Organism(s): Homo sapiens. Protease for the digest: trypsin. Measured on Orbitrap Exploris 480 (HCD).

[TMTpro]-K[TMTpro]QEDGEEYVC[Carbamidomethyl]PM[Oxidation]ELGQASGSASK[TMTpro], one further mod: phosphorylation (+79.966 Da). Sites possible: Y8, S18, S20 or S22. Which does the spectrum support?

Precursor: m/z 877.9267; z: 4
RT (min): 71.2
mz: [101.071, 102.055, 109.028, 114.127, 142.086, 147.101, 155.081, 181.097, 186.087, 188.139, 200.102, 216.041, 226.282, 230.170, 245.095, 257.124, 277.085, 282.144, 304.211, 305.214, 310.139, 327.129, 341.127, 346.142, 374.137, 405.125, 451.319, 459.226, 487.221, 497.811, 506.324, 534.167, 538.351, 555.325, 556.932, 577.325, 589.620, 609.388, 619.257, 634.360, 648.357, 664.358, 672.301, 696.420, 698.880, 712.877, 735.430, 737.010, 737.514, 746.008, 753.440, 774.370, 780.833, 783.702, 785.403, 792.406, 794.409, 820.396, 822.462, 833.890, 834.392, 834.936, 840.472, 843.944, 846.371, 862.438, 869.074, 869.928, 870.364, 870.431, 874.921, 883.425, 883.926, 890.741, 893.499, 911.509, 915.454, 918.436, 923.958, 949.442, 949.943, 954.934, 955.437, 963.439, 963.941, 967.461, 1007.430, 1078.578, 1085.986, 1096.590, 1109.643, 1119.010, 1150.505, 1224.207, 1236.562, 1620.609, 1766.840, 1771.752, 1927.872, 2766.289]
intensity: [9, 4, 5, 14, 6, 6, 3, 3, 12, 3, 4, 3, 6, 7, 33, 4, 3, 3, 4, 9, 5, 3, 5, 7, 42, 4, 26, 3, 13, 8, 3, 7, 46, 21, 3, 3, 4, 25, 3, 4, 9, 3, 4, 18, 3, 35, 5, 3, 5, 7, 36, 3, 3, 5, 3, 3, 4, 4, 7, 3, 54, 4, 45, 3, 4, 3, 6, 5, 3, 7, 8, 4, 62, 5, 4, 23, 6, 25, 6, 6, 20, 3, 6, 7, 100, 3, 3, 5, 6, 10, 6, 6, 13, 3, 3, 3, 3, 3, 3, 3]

Looking at b8++ at 834.392, b9++ at 883.926 and b10++ at 963.941, the match is with Y8, not with S18. Agreement with b8++ at 834.392, b9++ at 883.926 and b10++ at 963.941 is found for Y8 but not for S20. The site that agrees with b8++ at 834.392, b9++ at 883.926 and b10++ at 963.941 is Y8 and not S22. Modification site Y8, peptide [TMTpro]-K[TMTpro]QEDGEEY[Phospho]VC[Carbamidomethyl]PM[Oxidation]ELGQASGSASK[TMTpro].

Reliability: 99%
Fragment assignments: 101.071 -> immonium Q; 102.055 -> immonium E; 186.087 -> int(GQ); 200.102 -> int(QA); 216.041 -> immonium Y(ph); 245.095 -> int(PM[Oxidation]); 257.124 -> int(GQA); 277.085 -> int(M[Oxidation]E); 305.214 -> intact tag; 374.137 -> int(PM[Oxidation]E); 405.125 -> int(C[Carbamidomethyl]PM[Oxidation]); 451.319 -> y1+; 487.221 -> int(PM[Oxidation]EL); 497.811 -> b3++; 534.167 -> int(C[Carbamidomethyl]PM[Oxidation]E); 538.351 -> y2+; 555.325 -> b4++; 609.388 -> y3+; 648.357 -> b6++; 672.301 -> int(PM[Oxidation]ELGQ); 696.420 -> y4+; 712.877 -> b7++; 735.430 -> y5-H2O+; 737.514 -> b1+; 753.440 -> y5+; 822.462 -> y6-H2O+; 834.392 -> b8++; 840.472 -> y6+; 874.921 -> b9-H2O++; 883.926 -> b9++; 893.499 -> y7-H2O+; 911.509 -> y7+; 954.934 -> b10-H2O++; 955.437 -> b10-NH3++; 963.941 -> b10++; 1078.578 -> y9-H2O+; 1085.986 -> b12++; 1096.590 -> y9+; 1109.643 -> b4+; 1150.505 -> b13++; 1766.840 -> b9+